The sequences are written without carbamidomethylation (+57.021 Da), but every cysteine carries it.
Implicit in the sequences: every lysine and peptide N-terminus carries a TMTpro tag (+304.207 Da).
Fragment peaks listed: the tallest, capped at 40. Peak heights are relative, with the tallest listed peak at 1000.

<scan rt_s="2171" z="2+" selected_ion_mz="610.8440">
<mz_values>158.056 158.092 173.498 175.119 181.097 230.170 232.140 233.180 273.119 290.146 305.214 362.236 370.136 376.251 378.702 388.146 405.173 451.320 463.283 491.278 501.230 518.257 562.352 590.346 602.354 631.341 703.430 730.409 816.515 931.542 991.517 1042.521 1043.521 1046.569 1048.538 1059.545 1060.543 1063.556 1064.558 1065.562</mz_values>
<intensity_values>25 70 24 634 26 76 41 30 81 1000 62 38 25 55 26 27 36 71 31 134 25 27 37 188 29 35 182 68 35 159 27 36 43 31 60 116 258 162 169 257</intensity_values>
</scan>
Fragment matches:
y1 +R	175.12
y2 +D	290.15
y3 +D	405.17
y4 +L	518.26
y5 +L	631.34
y6 +V	730.41
b1 +G	362.24
b2 +E	491.28
b3 +V	590.35
b4 +L	703.43
b5 +L	816.52
b6 +D	931.54
b7 +D	1046.57
y1-17	158.09
y2-17	273.12
y3-17	388.15
y4-17	501.23
a2	463.28
a3	562.35
intact tag	305.21
Best hit: GEVLLDDR, 99%
PTMs: only the fixed ones | Chemical formula: C46[13C]7H90N12[15N]2O18 | Intensity explained: 65% | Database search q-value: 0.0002 | Order not fixed by the main ion series: none

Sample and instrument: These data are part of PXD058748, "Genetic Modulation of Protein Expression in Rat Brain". The sample originates from Rattus norvegicus. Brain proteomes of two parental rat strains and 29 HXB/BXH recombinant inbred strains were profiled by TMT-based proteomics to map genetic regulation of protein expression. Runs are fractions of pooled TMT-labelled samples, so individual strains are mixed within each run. Sample conditions: material: whole brain. The digest was prepared with trypsin. Instrument: Orbitrap Fusion; fragmentation: HCD.